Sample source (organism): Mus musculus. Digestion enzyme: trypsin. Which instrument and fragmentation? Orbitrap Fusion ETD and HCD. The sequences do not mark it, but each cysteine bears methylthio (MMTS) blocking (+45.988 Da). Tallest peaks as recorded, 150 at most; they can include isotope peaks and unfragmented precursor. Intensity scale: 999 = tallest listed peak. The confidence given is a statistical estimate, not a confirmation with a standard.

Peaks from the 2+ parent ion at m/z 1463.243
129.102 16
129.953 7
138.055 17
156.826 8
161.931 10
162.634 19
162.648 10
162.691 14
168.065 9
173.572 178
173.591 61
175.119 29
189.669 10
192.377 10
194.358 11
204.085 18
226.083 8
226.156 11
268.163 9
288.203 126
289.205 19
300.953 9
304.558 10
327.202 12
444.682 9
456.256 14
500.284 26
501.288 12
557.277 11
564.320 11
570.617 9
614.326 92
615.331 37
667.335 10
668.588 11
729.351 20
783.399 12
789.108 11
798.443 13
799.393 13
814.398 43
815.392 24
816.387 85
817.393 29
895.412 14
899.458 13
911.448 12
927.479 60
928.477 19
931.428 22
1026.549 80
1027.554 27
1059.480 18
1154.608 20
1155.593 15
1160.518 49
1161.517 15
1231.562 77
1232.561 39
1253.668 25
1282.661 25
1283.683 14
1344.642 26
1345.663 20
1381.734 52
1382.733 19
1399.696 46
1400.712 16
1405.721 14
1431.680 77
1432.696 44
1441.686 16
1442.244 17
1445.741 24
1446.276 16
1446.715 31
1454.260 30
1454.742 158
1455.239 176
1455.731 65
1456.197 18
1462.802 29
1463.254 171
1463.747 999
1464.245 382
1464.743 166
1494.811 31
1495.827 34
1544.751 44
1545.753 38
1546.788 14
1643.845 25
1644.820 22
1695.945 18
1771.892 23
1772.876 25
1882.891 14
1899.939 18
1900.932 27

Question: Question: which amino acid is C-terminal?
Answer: Arginine, R.

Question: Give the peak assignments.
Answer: y1 at 175.119; b2 at 226.156; y2 at 288.203; y2 iso1 at 289.205; b3 at 327.202; y4 at 500.284; y4 iso1 at 501.288; y5 at 614.326; y5 iso1 at 615.331; b6-H2O at 667.335; y6 at 729.351; b7 at 814.398; y7 at 816.387; y7 iso1 at 817.393; b8 at 927.479; b8 iso1 at 928.477; y8 at 931.428; b9 at 1026.549; b9 iso1 at 1027.554; y9 at 1059.480; b10 at 1154.608; y10 at 1160.518; y10 iso1 at 1161.517; y11 at 1231.562; y11 iso1 at 1232.561; b11 at 1282.661; y12 at 1344.642; b12 at 1381.734; b12 iso1 at 1382.733; y13 at 1431.680; parent-H2O++ at 1454.260; parent-NH3++ at 1454.742; parent-NH3++ iso1 at 1455.239; parent-NH3++ iso2 at 1455.731; parent++ at 1463.254; b13 at 1494.811; b13 iso1 at 1495.827; y14 at 1544.751; y14 iso1 at 1545.753; y15 at 1643.845; y16 at 1771.892; y17-NH3 at 1882.891; y17 at 1899.939; y17 iso1 at 1900.932

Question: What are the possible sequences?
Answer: KPTETQELVQQVLSLATQDSDNPDLR - 0.99

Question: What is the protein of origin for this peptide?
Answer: AP-1 complex subunit beta-1 (Ap1b1, O35643), residues 495 to 520.